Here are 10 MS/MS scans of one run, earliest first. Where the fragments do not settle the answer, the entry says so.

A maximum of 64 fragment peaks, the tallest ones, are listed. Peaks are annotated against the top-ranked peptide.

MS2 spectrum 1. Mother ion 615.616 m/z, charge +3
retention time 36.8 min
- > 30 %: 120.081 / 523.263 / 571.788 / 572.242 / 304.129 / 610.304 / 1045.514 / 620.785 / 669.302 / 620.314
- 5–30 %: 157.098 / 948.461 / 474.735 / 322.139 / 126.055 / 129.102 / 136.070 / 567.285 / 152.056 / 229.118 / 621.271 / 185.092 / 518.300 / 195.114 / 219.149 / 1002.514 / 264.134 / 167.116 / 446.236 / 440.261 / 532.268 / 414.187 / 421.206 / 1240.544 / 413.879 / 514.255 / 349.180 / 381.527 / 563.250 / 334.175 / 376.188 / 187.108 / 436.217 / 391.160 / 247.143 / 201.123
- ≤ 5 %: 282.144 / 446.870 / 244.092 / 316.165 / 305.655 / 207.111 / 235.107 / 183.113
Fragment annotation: 610.30: y5; 305.66: y5++; 1240.54: y11; 669.30: y12++ +P; 322.14: b3 +SSF; 421.21: b4 +V; 948.46: y9-H3PO4; 474.74: y9-H3PO4++; 1045.51: y10-H3PO4; 523.26: y10-H3PO4++; 571.79: y11-H3PO4++; 620.31: y12-H3PO4++; 304.13: b3-H2O; 157.10: int SP-CO; 167.12: int PP-CO; 185.09: int SP; 187.11: int VS; 195.11: int PP; 207.11: int SF-CO; 219.15: int FV-CO; 235.11: int SF; 247.14: int FV; 264.13: int SPP-H2O; 282.14: int SPP; 316.17: int SFV-H2O; 334.18: int SFV; 120.08: imm F
Proposed sequence: SSFVSPPPPTAS(+79.97)PHSNR
Assignment confidence: 90%
Alternatives: SSFVSPPPPT(+79.97)ASPHSNR - 10%
The fragments leave the site open.
Formula: C77H118N23O28P
Source protein: Interferon regulatory factor 2-binding protein 2 (IRF2BP2, Q7Z5L9)
Neutral mass: 1843.826 Da

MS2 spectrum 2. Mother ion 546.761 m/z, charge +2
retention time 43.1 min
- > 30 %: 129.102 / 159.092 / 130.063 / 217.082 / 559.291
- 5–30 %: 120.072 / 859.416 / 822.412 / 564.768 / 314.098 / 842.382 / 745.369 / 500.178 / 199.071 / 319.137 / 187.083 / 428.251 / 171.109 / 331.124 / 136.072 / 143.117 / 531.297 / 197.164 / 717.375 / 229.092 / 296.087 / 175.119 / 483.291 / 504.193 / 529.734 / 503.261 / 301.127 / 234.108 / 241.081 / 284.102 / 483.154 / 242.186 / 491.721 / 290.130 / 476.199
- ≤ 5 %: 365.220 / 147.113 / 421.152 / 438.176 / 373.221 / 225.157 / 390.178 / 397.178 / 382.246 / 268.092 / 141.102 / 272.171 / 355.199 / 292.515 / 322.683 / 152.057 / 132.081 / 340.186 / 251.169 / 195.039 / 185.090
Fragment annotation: 234.11: y2 +NT; 242.19: b2 +KL; 428.25: b4 +GE; 559.29: b5 +M; 745.37: b6 +W; 859.42: b7 +N; 217.08: y2-NH3; 331.12: y3-NH3; 225.16: b2-NH3; 842.38: b7-NH3; 531.30: a5; 717.38: a6; 504.19: int GEMW; 159.09: imm W
Proposed sequence: KLGEMWNNT
Assignment confidence: 99%
Alternatives: none found
Formula: C47H73N13O15S
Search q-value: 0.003
Neutral mass: 1091.507 Da

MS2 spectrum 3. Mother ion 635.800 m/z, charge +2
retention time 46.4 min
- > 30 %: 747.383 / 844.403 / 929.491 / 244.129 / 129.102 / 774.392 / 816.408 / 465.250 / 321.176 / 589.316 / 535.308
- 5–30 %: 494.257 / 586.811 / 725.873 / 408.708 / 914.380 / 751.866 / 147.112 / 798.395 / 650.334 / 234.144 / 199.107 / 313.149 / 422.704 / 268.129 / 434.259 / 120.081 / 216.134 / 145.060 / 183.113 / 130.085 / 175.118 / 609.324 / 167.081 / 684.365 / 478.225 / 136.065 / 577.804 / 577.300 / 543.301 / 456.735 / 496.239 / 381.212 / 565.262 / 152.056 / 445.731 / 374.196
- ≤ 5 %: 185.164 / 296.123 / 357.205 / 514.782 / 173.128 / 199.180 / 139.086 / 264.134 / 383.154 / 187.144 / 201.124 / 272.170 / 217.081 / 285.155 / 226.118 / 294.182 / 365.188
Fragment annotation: 147.11: y1 +K; 234.14: y2 +S; 321.18: y3 +S; 434.26: y4 +I; 535.31: y5 +T; 650.33: y6 +D; 747.38: y7 +P; 374.20: y7++; 914.38: y8 +S(+79.97); 145.06: b2 +SG; 244.13: b3 +V; 129.10: y1-H2O; 130.09: y1-NH3; 365.19: y7-H2O++; 816.41: y8-H3PO4; 408.71: y8-H3PO4++; 929.49: y9-H3PO4; 465.25: y9-H3PO4++; 514.78: y10-H3PO4++; 226.12: b3-H2O; 216.13: a3; 586.81: precursor-H3PO4++; 173.13: int IS-CO; 183.11: int IS-H2O; 201.12: int IS; 217.08: int DT
Proposed sequence: SGVLS(+79.97)PDTISSK
Assignment confidence: 99%
Alternatives: none found
Formula: C50H88N13O23P
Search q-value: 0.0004
Source protein: Centromere protein C (CENPC, Q03188)
Neutral mass: 1269.585 Da

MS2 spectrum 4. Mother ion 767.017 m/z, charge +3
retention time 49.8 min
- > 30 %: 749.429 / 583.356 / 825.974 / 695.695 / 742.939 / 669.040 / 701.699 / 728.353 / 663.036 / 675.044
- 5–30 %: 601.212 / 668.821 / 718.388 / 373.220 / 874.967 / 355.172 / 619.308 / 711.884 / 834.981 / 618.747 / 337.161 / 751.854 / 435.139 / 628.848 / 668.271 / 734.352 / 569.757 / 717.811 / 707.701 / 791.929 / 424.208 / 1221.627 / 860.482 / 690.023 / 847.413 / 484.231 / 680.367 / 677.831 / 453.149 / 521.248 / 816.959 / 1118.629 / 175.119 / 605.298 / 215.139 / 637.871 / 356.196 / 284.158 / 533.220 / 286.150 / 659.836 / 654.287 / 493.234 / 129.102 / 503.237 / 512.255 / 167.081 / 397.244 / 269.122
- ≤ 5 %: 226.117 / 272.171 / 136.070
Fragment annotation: 175.12: y1 +R; 373.22: y3 +PT; 583.36: y5 +PL; 847.41: y7 +PS(+79.97); 424.21: y7++; 791.93: y14++; 286.15: b2 +ER; 453.15: b3 +S(+79.97); 356.20: y3-NH3; 749.43: y7-H3PO4; 1118.63: y11-H3PO4; 637.87: y12-H3PO4++; 742.94: y14-H3PO4++; 874.97: y16-H3PO4++; 269.12: b2-NH3; 355.17: b3-H3PO4; 435.14: b3-H2O; 493.23: b8-H3PO4++; 533.22: b8-H2O++; 618.75: b10-H2O++; 677.83: b12-H3PO4++
Proposed sequence: ERS(+79.97)PS(+79.97)PLRGNVVPS(+79.97)PLPTR
Assignment confidence: 98%
Alternatives: none found
Formula: C89H154N29O36P3
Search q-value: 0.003
Source protein: Calcium-regulated heat-stable protein 1 (CARHSP1, Q9Y2V2)
Neutral mass: 2298.029 Da

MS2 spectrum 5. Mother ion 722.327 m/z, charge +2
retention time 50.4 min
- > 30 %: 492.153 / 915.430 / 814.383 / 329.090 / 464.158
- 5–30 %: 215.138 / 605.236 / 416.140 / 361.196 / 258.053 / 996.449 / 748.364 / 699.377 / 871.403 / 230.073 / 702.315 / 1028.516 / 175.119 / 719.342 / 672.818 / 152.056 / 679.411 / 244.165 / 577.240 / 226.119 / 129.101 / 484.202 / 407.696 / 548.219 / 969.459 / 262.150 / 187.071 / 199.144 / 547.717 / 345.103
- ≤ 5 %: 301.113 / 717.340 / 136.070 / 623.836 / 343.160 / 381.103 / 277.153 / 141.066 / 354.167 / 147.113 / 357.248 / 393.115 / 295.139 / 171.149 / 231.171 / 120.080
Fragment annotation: 175.12: y1 +R; 262.15: y2 +S; 814.38: y6; 407.70: y6++; 915.43: y7 +T; 1028.52: y8 +I; 187.07: b2 +AD; 301.11: b3 +N; 416.14: b4 +D; 343.16: int NDI; 345.10: int DND
Proposed sequence: ADNDITPY(+79.97)LVSR
Assignment confidence: 99%
Alternatives: none found
Formula: C59H95N16O24P
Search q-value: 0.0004
Source protein: Serine/threonine-protein kinase PRP4 homolog (PRP4K, Q13523)
Neutral mass: 1442.639 Da

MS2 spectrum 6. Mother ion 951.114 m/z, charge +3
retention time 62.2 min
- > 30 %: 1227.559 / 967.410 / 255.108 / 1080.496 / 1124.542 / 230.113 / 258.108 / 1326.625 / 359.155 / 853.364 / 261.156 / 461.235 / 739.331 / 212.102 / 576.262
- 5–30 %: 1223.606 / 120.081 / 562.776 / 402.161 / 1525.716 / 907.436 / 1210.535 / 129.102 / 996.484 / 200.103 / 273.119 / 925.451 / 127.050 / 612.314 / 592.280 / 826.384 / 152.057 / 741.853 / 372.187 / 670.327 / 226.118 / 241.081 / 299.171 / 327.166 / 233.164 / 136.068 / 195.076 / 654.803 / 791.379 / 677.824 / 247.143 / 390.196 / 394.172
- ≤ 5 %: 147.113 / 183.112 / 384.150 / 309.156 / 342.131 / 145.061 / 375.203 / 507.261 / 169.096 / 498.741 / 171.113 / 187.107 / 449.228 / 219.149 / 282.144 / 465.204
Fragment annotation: 147.11: y1 +K; 261.16: y2 +N; 390.20: y3 +E; 461.24: y4 +A; 576.26: y5 +D; 739.33: y6 +Y; 853.36: y7 +N; 967.41: y8 +N; 1080.50: y9 +L; 145.06: b1 +(+43.01)-T; 273.12: b2 +Q; 402.16: b3 +E; 1525.72: b13; 129.10: y1-H2O; 372.19: y3-H2O; 255.11: b2-H2O; 384.15: b3-H2O; 654.80: b11-H2O++; 169.10: int SV-H2O; 171.11: int VA; 187.11: int SV; 200.10: int AQ; 212.10: int TQ-H2O; 219.15: int VF-CO; 230.11: int TQ; 247.14: int VF; 258.11: int QE; 299.17: int VAQ; 309.16: int PTQ-H2O; 327.17: int PTQ; 375.20: int QVF; 592.28: int PTQQH; 120.08: imm F
Proposed sequence: (+43.01)-TQEPTQQHFSVAQVFLNNYDAENK
Assignment confidence: 85%
Alternatives: none found
Formula: C124H183N35O43
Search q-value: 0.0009
Source protein: Myeloblastin (PRTN3, P24158)
Neutral mass: 2850.320 Da

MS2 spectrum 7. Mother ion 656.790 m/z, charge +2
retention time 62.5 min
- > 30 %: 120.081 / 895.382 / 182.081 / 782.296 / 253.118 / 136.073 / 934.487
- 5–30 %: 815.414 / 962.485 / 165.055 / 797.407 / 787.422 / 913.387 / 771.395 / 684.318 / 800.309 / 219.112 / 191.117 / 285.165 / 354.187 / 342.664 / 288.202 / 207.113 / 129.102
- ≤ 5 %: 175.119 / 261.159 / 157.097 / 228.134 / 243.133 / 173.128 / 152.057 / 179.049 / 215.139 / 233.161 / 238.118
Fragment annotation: 182.08: y1 +Y; 253.12: y2 +A; 285.17: b2 +RQ; 800.31: b7; 913.39: b8 +L; 354.19: b3-H3PO4; 782.30: b7-H2O; 815.41: b8-H3PO4; 895.38: b8-H2O; 962.49: b9-H3PO4; 191.12: int FA-CO; 219.11: int FA; 261.16: int LF; 120.08: imm F; 136.07: imm Y
Proposed sequence: RQS(+79.97)FGGSLFAY
Assignment confidence: 95%
Alternatives: none found
Formula: C57H82N15O19P
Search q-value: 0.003
Source protein: AT-rich interactive domain-containing protein 3A (ARID3A, Q99856)
Neutral mass: 1311.565 Da

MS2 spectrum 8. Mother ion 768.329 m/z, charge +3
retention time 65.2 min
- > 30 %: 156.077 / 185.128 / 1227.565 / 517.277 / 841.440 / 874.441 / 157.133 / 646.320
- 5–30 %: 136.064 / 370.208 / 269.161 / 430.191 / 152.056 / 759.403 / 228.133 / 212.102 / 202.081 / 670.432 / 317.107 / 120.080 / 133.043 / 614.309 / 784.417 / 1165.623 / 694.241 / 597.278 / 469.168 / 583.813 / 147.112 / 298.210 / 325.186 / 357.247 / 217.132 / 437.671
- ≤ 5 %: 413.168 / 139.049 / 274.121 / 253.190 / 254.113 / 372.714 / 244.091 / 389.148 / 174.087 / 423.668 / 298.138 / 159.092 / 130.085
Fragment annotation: 156.08: y1 +H; 269.16: y2 +L; 370.21: y3 +T; 517.28: y4 +F; 646.32: y5 +E; 759.40: y6 +L; 874.44: y7 +D; 185.13: b2 +LA; 298.21: b3 +I; 614.31: b6 +NSD; 157.13: a2; 174.09: int NS-CO; 202.08: int NS; 228.13: int IN; 244.09: int QD; 274.12: int LC(+57.02); 317.11: int NSD; 389.15: int DLC(+57.02); 430.19: int INSD; 120.08: imm F; 133.04: imm C(cam)
Proposed sequence: LAINSDLC(+57.02)C(+57.02)S(+79.97)SQDLEFTLH
Assignment confidence: 60%
Alternatives: LAINSDLC(+57.02)C(+57.02)SS(+79.97)QDLEFTLH - 35%
The fragments leave the site open.
Source protein: Protein phosphatase 1 regulatory subunit 3D (PPP1R3D, O95685)
Neutral mass: 2301.965 Da

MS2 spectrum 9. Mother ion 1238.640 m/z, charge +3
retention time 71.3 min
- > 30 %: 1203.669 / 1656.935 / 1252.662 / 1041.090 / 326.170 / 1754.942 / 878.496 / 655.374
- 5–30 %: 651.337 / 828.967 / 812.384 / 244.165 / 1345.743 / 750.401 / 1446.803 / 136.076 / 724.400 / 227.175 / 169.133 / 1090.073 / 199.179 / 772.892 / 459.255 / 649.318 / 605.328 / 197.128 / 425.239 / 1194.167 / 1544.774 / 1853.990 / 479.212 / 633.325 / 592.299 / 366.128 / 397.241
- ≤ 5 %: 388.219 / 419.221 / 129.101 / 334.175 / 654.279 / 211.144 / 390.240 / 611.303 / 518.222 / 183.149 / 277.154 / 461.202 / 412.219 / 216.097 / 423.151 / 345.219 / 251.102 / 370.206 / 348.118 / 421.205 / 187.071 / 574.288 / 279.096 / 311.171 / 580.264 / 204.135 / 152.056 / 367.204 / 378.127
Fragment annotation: 244.17: y2 +PK; 388.22: y4 +GS; 459.26: y5 +A; 655.37: y7 +PV; 1544.77: y15; 772.89: y15++; 1754.94: y17 +PL; 1853.99: y18 +V; 1090.07: y21++ +PLD; 1252.66: y24++ +PVE; 227.18: b2 +LL; 390.24: b3 +Y; 592.30: b5 +SD; 812.38: b7 +YG; 129.10: y1-H2O; 370.21: y4-H2O; 724.40: y8-H3PO4; 1446.80: y15-H3PO4; 1656.94: y17-H3PO4; 828.97: y17-H3PO4++; 878.50: y18-H3PO4++; 1041.09: y21-H3PO4++; 1203.67: y24-H3PO4++; 574.29: b5-H2O; 199.18: a2; 169.13: int VP-CO; 183.15: int PL-CO; 187.07: int GE; 197.13: int VP; 211.14: int PL; 216.10: int AGS; 251.10: int YS; 277.15: int LY; 279.10: int DY; 326.17: int EVP; 334.18: int YGI; 348.12: int YSD-H2O; 366.13: int YSD; 412.22: int PVAGS; 423.15: int SDYG; 425.24: int EVPV; 479.21: int LYSD; 651.34: int PVEPLD; 136.08: imm Y
Proposed sequence: LLYSDYGIGEVPVEPLDVPLPSTIRPAS(+79.97)PVAGSPK
Assignment confidence: 90%
Alternatives: none found
Formula: C167H266N39O54P
Source protein: Bifunctional coenzyme A synthase (COASY, Q13057)
Neutral mass: 3712.898 Da

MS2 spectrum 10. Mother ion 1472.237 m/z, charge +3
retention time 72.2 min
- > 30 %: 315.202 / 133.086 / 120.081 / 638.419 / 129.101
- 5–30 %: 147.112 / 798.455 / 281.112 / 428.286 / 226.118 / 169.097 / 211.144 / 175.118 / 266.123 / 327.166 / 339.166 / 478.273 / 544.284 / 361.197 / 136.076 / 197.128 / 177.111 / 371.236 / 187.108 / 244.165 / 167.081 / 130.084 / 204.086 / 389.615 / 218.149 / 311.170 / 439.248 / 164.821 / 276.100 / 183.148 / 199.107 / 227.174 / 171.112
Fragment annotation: 147.11: y1 +K; 218.15: y2 +A; 315.20: y3 +P; 428.29: y4 +L; 638.42: y6 +PI; 798.46: y7 +C(+57.02); 266.12: b2 +HQ; 478.27: b4 +IV; 129.10: y1-H2O; 361.20: b3-H2O
Proposed sequence: HQIVTMS(+79.97)NDVS(+79.97)EEESEEEEEDS(+79.97)DEEEVELC(+57.02)PILPAK
Assignment confidence: 10%
Alternatives: HQIVTMS(+79.97)NDVS(+79.97)EEES(+79.97)EEEEEDSDEEEVELC(+57.02)PILPAK - 10%; HQIVTMS(+79.97)NDVSEEES(+79.97)EEEEEDS(+79.97)DEEEVELC(+57.02)PILPAK - 10%; HQIVTMSNDVS(+79.97)EEES(+79.97)EEEEEDS(+79.97)DEEEVELC(+57.02)PILPAK - 5%
The fragments leave the site open.
Neutral mass: 4413.689 Da

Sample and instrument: Derived from Homo sapiens. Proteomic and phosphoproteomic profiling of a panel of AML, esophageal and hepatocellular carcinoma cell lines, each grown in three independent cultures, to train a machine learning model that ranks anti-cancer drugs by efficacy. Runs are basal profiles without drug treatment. Sample conditions: material: cancer cell line. For digestion, trypsin was used. The peptides were measured on Q Exactive Plus.